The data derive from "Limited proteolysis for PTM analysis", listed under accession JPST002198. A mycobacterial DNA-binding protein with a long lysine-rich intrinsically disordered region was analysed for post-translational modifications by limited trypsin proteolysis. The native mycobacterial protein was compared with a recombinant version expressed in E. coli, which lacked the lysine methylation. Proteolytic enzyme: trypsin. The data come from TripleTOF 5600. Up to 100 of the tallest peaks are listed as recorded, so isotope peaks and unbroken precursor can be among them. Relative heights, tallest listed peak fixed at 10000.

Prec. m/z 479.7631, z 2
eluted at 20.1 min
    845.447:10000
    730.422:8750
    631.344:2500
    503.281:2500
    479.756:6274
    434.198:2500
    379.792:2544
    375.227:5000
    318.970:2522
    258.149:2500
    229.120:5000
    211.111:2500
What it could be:
1. IDVQQVEK, probability 99%
Formula: C41H71N11O15
Monoisotopic mass: 957.5131 Da
Share of listed intensity explained: 74%
Cleavages seen: 5 of 7
From protein: 4-hydroxy-3-methylbut-2-en-1-yl diphosphate synthase (flavodoxin) (ispG, P62622)
Taxon: Escherichia coli
Neutral mass: 957.512 Da
Interpreted peaks:
845.447: y7
730.422: y6
229.120: b2
375.227: y3
211.111: b2-H2O
258.149: y2-H2O
503.281: y4
631.344: y5